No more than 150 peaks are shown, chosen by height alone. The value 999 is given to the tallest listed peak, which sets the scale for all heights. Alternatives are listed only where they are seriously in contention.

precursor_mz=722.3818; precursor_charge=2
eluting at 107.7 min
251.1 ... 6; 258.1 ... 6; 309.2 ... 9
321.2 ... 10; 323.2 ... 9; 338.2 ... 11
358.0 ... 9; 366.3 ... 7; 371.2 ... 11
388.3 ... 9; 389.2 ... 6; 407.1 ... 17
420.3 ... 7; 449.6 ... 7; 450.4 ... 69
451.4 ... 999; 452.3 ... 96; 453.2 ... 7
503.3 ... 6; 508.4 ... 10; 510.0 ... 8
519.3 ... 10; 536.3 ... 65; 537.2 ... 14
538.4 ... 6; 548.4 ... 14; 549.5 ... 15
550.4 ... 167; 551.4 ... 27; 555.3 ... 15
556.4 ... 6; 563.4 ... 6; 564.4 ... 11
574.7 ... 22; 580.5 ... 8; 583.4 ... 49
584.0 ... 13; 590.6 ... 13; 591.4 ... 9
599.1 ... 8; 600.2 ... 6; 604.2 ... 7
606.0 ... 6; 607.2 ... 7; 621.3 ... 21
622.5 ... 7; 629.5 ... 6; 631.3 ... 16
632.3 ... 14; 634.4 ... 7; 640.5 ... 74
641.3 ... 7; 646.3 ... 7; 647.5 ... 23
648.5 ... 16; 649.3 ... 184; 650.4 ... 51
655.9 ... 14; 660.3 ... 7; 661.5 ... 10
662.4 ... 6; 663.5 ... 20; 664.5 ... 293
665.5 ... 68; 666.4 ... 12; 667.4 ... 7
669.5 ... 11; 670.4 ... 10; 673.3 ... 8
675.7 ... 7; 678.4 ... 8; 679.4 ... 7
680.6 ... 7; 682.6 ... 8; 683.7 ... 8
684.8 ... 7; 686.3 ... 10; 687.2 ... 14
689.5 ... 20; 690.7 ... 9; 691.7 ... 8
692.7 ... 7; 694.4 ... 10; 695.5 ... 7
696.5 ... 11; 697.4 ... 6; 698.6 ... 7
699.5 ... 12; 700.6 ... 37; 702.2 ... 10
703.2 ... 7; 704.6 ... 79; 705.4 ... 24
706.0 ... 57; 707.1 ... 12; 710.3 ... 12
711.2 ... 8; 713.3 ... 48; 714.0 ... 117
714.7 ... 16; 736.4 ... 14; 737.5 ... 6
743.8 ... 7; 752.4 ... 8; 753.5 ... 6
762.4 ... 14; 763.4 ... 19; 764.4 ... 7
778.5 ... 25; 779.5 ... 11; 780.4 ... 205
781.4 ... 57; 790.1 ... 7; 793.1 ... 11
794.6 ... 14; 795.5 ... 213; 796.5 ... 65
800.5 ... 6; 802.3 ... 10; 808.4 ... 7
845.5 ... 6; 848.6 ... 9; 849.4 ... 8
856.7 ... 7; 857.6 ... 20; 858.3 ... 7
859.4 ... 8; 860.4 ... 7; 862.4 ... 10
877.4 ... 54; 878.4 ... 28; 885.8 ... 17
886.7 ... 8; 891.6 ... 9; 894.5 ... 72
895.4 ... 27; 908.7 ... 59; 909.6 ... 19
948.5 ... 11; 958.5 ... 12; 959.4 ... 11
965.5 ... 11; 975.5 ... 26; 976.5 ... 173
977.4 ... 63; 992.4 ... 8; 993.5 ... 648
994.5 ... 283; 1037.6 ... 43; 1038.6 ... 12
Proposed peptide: DYQELMNVK(+304.21)
Posterior probability: 99%
Chemical formula: C57[13C]7H103N13[15N]2O20S; Error: +6.3 ppm; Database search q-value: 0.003; Order not shown by the fragments: D1-Y2
Explained peaks: 451.4: y1, 550.4: y2, 664.5: y3, 795.5: y4, 908.7: y5, 1037.6: y6, 583.4: y7++, 536.3: b4, 649.3: b5, 780.4: b6, 894.5: b7, 993.5: b8, 647.5: y3-NH3, 778.5: y4-NH3, 877.4: b7-NH3, 975.5: b8-H2O, 976.5: b8-NH3, 621.3: a5, 452.3: y1 13C, 537.2: b4 13C, 551.4: y2 13C, 650.4: b5 13C, 665.5: y3 13C, 779.5: y4-NH3 13C, 781.4: b6 13C, 796.5: y4 13C, 878.4: b7-NH3 13C, 895.4: b7 13C, 909.6: y5 13C, 977.4: b8-NH3 13C, 994.5: b8 13C, 1038.6: y6 13C

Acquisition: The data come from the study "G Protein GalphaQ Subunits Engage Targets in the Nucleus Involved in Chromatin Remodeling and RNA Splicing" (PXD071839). This one is from Homo sapiens. Biotin labeling (500 µM, 1 h), streptavidin pulldown, on-bead trypsin digestion, TMT10plex labeling, high-pH reversed-phase fractionation into 8 fractions; nano-LC C18 on Orbitrap Fusion with multinotch SPS-MS3; Proteome Discoverer 2.4. Protease used: trypsin. Recorded with CID fragmentation (instrument: Orbitrap Fusion). The fragment scans are low resolution (about ±0.5 m/z).